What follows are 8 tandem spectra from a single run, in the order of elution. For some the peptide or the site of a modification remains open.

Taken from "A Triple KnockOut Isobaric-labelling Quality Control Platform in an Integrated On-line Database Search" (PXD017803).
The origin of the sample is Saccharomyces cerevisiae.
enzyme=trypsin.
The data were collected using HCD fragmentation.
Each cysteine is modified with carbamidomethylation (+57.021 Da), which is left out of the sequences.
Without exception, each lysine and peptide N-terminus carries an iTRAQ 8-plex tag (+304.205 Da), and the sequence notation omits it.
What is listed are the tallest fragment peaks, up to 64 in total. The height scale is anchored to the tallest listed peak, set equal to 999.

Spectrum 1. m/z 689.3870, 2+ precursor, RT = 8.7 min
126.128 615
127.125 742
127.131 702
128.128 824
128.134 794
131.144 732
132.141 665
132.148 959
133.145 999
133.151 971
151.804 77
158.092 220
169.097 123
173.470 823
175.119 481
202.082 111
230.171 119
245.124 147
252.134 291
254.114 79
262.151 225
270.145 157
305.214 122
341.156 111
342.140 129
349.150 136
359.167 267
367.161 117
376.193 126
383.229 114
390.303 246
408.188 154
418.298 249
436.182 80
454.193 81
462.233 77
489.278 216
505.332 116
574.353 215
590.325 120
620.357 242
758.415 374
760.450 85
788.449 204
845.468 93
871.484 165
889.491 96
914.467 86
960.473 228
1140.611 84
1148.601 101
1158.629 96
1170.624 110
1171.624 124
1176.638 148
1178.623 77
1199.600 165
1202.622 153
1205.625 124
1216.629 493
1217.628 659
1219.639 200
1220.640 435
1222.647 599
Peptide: LSS[Formyl]PATLNSR
ID confidence: 70%
Other possibilities: LS[Formyl]SPATLNSR, 20%
The doubt is over which residue is modified.
Assignments (first sequence):
m/z 175.119: y1
m/z 262.151: y2
m/z 376.193: y3
m/z 489.278: y4
m/z 590.325: y5
m/z 758.415: y7
m/z 960.473: y9
m/z 418.298: b1
m/z 505.332: b2
m/z 620.357: b3
m/z 788.449: b5
m/z 889.491: b6
m/z 158.092: y1-NH3
m/z 245.124: y2-NH3
m/z 359.167: y3-NH3
m/z 871.484: b6-H2O
m/z 390.303: a1
m/z 760.450: a5
m/z 305.214: intact tag

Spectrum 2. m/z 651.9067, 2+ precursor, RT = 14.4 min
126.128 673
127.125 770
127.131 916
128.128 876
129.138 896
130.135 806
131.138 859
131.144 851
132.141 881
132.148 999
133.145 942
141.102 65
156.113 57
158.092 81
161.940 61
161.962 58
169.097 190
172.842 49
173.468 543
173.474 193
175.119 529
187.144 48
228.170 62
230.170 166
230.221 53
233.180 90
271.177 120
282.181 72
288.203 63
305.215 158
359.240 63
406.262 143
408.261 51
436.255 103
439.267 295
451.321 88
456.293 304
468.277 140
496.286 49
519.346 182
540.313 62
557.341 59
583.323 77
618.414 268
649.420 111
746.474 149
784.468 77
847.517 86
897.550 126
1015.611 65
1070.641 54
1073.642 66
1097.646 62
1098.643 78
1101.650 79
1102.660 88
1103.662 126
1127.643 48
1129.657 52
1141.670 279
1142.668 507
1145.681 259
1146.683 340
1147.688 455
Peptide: TLVQTPALR
ID confidence: 99%
Other possibilities: n/a
Assignments:
m/z 175.119: y1
m/z 288.203: y2
m/z 359.240: y3
m/z 456.293: y4
m/z 557.341: y5
m/z 784.468: y7
m/z 897.550: y8
m/z 406.262: b1
m/z 519.346: b2
m/z 618.414: b3
m/z 746.474: b4
m/z 847.517: b5
m/z 1015.611: b7
m/z 158.092: y1-NH3
m/z 271.177: y2-NH3
m/z 439.267: y4-NH3
m/z 540.313: y5-NH3
m/z 305.215: intact tag

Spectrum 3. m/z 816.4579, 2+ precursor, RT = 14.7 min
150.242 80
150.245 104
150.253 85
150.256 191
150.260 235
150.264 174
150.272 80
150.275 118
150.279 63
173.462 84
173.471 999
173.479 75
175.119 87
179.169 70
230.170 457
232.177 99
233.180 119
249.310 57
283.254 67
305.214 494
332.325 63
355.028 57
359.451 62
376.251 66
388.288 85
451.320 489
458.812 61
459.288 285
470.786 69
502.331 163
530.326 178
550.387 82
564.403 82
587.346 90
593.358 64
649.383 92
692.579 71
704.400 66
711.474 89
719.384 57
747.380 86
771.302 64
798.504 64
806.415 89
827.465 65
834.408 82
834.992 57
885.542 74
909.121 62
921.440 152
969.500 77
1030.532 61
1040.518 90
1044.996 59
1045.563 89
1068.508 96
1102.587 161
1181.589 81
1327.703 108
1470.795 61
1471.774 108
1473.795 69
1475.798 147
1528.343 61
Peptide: PGAGCSSFLK
ID confidence: 99%
Other possibilities: n/a
Assignments:
m/z 451.320: y1
m/z 564.403: y2
m/z 711.474: y3
m/z 798.504: y4
m/z 885.542: y5
m/z 1045.563: y6
m/z 1102.587: y7
m/z 459.288: b2
m/z 530.326: b3
m/z 587.346: b4
m/z 747.380: b5
m/z 834.408: b6
m/z 921.440: b7
m/z 1068.508: b8
m/z 1181.589: b9
m/z 502.331: a3
m/z 719.384: a5
m/z 806.415: a6
m/z 1040.518: a8
m/z 305.214: intact tag

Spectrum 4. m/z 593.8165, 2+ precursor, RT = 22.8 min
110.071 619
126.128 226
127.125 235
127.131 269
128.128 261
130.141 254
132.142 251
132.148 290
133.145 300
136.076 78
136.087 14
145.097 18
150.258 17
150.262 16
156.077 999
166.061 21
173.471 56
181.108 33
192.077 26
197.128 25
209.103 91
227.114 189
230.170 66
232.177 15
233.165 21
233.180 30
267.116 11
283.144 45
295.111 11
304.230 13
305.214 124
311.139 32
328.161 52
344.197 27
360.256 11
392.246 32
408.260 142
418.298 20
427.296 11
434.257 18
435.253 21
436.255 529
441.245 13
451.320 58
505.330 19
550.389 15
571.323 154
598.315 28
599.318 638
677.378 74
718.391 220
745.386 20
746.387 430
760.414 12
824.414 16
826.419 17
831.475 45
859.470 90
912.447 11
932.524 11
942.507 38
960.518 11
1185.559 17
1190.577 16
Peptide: MYFLTAH
ID confidence: 99%
Other possibilities: n/a
Assignments:
m/z 156.077: y1
m/z 227.114: y2
m/z 328.161: y3
m/z 441.245: y4
m/z 436.255: b1
m/z 599.318: b2
m/z 746.387: b3
m/z 859.470: b4
m/z 960.518: b5
m/z 209.103: y2-H2O
m/z 942.507: b5-H2O
m/z 408.260: a1
m/z 571.323: a2
m/z 718.391: a3
m/z 831.475: a4
m/z 932.524: a5
m/z 283.144: YF-CO internal
m/z 311.139: YF internal
m/z 110.071: H immonium
m/z 136.076: Y immonium
m/z 305.214: intact tag

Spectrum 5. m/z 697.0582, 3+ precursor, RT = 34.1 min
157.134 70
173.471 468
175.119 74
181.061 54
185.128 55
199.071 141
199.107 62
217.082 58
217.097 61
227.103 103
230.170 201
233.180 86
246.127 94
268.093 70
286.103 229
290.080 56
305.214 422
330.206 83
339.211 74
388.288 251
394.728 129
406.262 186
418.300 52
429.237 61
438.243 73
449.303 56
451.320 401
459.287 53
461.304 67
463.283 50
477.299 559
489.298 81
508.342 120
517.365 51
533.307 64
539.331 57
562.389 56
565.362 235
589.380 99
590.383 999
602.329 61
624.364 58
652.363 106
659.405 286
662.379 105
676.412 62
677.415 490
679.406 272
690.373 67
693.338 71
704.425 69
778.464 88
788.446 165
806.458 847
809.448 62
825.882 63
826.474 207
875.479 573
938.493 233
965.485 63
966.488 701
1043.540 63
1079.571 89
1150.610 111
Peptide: TALSECIAIFNNK
ID confidence: 99%
Other possibilities: n/a
Assignments:
m/z 451.320: y1
m/z 565.362: y2
m/z 679.406: y3
m/z 826.474: y4
m/z 406.262: b1
m/z 477.299: b2
m/z 590.383: b3
m/z 677.415: b4
m/z 806.458: b5
m/z 966.488: b6
m/z 1079.571: b7
m/z 1150.610: b8
m/z 662.379: y3-NH3
m/z 809.448: y4-NH3
m/z 459.287: b2-H2O
m/z 659.405: b4-H2O
m/z 788.446: b5-H2O
m/z 449.303: a2
m/z 562.389: a3
m/z 778.464: a5
m/z 938.493: a6
m/z 157.134: AL-CO internal
m/z 185.128: AL internal
m/z 199.071: SE-H2O internal
m/z 217.082: SE internal
m/z 290.080: EC internal
m/z 305.214: intact tag

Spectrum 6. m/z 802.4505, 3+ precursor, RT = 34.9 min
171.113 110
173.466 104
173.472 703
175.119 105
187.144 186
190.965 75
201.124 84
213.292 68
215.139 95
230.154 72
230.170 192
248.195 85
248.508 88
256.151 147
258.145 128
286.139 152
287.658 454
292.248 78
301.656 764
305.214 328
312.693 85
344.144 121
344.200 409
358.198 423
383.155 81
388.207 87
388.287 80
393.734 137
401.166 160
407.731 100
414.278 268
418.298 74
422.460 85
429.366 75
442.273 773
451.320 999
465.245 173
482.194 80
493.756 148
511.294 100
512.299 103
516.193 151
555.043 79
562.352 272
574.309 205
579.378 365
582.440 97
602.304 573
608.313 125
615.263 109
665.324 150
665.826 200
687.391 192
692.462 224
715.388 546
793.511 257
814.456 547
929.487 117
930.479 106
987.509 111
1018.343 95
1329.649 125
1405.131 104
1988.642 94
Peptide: HCLVN[Deamidated]GLDDIGITLQK
ID confidence: 90%
Other possibilities: n/a
Assignments:
m/z 451.320: y1
m/z 579.378: y2
m/z 692.462: y3
m/z 793.511: y4
m/z 442.273: b1
m/z 602.304: b2
m/z 301.656: b2^2
m/z 715.388: b3
m/z 358.198: b3^2
m/z 814.456: b4
m/z 407.731: b4^2
m/z 929.487: b5
m/z 465.245: b5^2
m/z 493.756: b6^2
m/z 1329.649: b9
m/z 665.324: b9^2
m/z 562.352: y2-NH3
m/z 414.278: a1
m/z 574.309: a2
m/z 687.391: a3
m/z 171.113: GL internal
m/z 187.144: IT-CO internal
m/z 215.139: IT internal
m/z 286.139: N[Deamidated]GL internal
m/z 344.144: LDD internal
m/z 401.166: N[Deamidated]GLD internal
m/z 305.214: intact tag
m/z 665.826: b9^2 M+1
m/z 930.479: b5 M+1

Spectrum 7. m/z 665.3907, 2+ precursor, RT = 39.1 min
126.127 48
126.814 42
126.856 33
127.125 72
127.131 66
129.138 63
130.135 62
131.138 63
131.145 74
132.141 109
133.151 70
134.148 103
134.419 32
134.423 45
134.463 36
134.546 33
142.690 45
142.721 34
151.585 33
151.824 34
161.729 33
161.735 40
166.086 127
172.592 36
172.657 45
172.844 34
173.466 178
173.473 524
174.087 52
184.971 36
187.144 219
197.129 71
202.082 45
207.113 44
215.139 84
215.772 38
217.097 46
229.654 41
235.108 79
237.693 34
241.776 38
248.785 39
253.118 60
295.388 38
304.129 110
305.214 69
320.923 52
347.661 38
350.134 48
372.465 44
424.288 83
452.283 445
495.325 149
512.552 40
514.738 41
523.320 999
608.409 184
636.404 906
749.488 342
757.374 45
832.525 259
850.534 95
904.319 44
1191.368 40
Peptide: FAILTLNSF
ID confidence: 99%
Other possibilities: n/a
Assignments:
m/z 166.086: y1
m/z 253.118: y2
m/z 452.283: b1
m/z 523.320: b2
m/z 636.404: b3
m/z 749.488: b4
m/z 850.534: b5
m/z 235.108: y2-H2O
m/z 350.134: y3-NH3
m/z 832.525: b5-H2O
m/z 424.288: a1
m/z 495.325: a2
m/z 608.409: a3
m/z 174.087: NS-CO internal
m/z 187.144: LT-CO internal
m/z 197.129: LT-H2O internal
m/z 202.082: NS internal
m/z 215.139: LT internal
m/z 305.214: intact tag

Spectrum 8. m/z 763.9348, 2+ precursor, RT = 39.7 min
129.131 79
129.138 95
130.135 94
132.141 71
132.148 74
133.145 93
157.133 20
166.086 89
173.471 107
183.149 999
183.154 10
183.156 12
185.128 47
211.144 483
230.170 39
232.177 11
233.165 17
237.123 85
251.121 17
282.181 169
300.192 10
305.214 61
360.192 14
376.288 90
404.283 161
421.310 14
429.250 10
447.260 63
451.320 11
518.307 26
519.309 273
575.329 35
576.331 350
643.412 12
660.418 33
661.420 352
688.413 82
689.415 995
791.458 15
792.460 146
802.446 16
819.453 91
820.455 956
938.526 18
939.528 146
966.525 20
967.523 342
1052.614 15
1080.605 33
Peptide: VDGLMFIPIAF
ID confidence: 99%
Other possibilities: n/a
Assignments:
m/z 166.086: y1
m/z 237.123: y2
m/z 447.260: y4
m/z 404.283: b1
m/z 519.309: b2
m/z 576.331: b3
m/z 689.415: b4
m/z 820.455: b5
m/z 967.523: b6
m/z 1080.605: b7
m/z 429.250: y4-H2O
m/z 802.446: b5-H2O
m/z 376.288: a1
m/z 661.420: a4
m/z 792.460: a5
m/z 939.528: a6
m/z 1052.614: a7
m/z 157.133: IA-CO internal
m/z 183.149: IP-CO internal
m/z 185.128: IA internal
m/z 211.144: IP internal
m/z 282.181: PIA internal
m/z 305.214: intact tag